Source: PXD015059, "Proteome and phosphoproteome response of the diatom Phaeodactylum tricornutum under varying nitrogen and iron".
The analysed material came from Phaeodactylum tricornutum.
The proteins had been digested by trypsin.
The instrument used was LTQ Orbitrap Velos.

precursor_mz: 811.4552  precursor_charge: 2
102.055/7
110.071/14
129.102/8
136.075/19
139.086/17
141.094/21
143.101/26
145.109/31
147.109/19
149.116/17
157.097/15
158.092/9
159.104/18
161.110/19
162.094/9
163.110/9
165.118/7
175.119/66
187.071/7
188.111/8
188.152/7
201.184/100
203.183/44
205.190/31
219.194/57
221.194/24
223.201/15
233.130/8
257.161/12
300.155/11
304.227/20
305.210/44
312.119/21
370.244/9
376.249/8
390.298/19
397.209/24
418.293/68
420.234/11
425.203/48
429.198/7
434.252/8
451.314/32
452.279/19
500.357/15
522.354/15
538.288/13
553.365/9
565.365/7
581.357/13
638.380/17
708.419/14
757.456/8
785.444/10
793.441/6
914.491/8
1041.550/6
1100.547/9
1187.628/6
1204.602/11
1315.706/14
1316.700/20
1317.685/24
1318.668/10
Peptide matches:
1) (itraq8)-IYGFEGEAK(itraq8) | confident
Modified residues: an iTRAQ 8-plex tag on the N-terminus and an iTRAQ 8-plex tag on K9 | Formula: C61[13C]14H116N16[15N]2O21 | Theoretical neutral mass: 1620.8973 Da | Cleavages seen: 7 of 8 | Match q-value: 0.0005 | Species: Phaeodactylum tricornutum | Neutral mass: 1620.896 Da
Fragment annotation: 418.293 -> b(1); 305.210 -> tag ion; 451.314 -> y(1); 136.075 -> imm. Y; 390.298 -> a(1); 638.380 -> b(3); 522.354 -> y(2); 708.419 -> y(4); 581.357 -> b(2); 1204.602 -> y(8); 785.444 -> b(4); 1100.547 -> b(7); 553.365 -> a(2); 757.456 -> a(4); 914.491 -> b(5); 102.055 -> imm. E; 1041.550 -> y(7)